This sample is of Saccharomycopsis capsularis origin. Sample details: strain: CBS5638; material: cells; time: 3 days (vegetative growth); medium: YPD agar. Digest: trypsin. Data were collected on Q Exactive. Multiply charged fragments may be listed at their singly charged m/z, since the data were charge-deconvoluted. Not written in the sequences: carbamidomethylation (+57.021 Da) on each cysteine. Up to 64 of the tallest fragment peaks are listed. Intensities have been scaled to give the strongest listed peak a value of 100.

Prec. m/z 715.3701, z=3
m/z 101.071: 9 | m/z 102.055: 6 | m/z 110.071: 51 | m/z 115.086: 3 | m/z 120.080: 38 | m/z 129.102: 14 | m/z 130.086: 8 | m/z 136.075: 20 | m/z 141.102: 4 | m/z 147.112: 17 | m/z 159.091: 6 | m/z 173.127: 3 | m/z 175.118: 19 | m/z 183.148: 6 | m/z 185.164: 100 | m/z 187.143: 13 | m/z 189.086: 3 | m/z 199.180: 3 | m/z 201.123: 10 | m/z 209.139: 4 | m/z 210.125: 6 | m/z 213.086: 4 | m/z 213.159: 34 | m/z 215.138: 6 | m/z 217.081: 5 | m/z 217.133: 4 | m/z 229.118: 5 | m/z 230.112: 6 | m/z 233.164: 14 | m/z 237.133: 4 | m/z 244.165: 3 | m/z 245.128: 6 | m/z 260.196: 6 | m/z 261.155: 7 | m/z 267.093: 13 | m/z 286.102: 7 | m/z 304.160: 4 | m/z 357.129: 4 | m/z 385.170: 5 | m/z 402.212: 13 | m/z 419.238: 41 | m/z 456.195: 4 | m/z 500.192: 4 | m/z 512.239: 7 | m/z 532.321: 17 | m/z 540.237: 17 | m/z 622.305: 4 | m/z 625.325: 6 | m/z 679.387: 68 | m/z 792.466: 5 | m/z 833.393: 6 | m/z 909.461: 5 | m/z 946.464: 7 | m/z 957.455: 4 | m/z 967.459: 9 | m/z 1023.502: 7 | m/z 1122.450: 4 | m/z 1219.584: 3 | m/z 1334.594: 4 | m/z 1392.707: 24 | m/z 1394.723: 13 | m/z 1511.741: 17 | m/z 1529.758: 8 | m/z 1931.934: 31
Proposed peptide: VLDSTVHPDTGETIFLPFR
Reliability: good, 90%
Other possibilities: n/a
Modified residues: none; Calculated monoisotopic mass: 2143.0950 Da; Precursor error: -3.0 ppm; Intensity explained: 66%; Bonds covered: 8 of 18; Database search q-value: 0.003; Termini: one end was not made by the enzyme
Explained peaks:
  185.16 a2
  679.39 y5
  110.07 imm. H
  419.24 y3
  120.08 imm. F
  213.16 b2
  1931.93 y17
  1392.71 y12
  175.12 y1
  532.32 y4
  402.21 y3-NH3
  187.14 internal-TI-CO
  201.12 internal-TV
  1529.76 y13
  946.46 b9-H2O
  215.14 internal-TI
  210.13 y3++
  245.13 internal-PF
  102.06 imm. E
  229.12 internal-LD
  792.47 y6
  217.08 internal-DT
  217.13 internal-PF-CO
  209.14 internal-VH-CO
  213.09 internal-PD
  237.13 internal-VH
  500.19 internal-PDTGE
  173.13 internal-TV-CO
  189.09 internal-ST